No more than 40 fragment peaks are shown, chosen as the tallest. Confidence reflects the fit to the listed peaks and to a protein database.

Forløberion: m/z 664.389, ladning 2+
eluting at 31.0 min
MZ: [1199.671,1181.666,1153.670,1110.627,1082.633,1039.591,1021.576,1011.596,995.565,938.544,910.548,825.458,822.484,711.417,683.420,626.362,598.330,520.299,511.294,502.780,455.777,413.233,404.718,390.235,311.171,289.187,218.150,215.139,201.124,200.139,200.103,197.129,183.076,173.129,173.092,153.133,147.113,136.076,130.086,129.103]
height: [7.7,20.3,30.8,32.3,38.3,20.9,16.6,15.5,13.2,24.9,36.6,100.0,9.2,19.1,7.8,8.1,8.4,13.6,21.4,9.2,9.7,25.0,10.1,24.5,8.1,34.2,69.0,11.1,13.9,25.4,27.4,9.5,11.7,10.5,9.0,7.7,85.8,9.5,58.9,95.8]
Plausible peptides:
1) AQLRELNITAAK: high
Mods: none; Calculated monoisotopic mass: 1326.7619 Da; Bonds covered: 8 of 11; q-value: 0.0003; From protein: Small ribosomal subunit protein eS7 (Rps7, P62082); Taxon: Mus musculus; Residues the ladder does not order: A1-Q2, L3-E5
What each peak is: {"825.458": "b7", "129.103": "y1-H2O", "147.113": "y1", "218.150": "y2", "130.086": "y1-NH3", "1082.633": "a10", "910.548": "a8", "289.187": "y3", "1110.627": "b10", "1153.670": "a11", "200.103": "b2", "200.139": "y2-H2O", "413.233": "b7++", "938.544": "b8", "390.235": "y4", "511.294": "b9-H2O++", "1039.591": "b9", "1181.666": "b11", "711.417": "b6", "1021.576": "b9-H2O", "1011.596": "a9", "201.124": "y2-NH3", "520.299": "b9++", "183.076": "b2-NH3", "215.139": "internal-IT", "404.718": "b7-NH3++", "197.129": "internal-IT-H2O", "173.092": "internal-TA", "598.330": "b5", "683.420": "a6"}

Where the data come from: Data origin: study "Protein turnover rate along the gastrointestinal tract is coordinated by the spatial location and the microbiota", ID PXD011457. The sample derives from Mus musculus. Epithelial cells were lysed in boiling SDS buffer, digested with LysC by FASP and fractionated by SAX into pH fractions. Mucus samples were prepared by FASP with guanidinium chloride. Analysis was by nanoLC-MS/MS on a Q Exactive. The sample: treatment: germ-free. The technique used to fragment the peptides was HCD.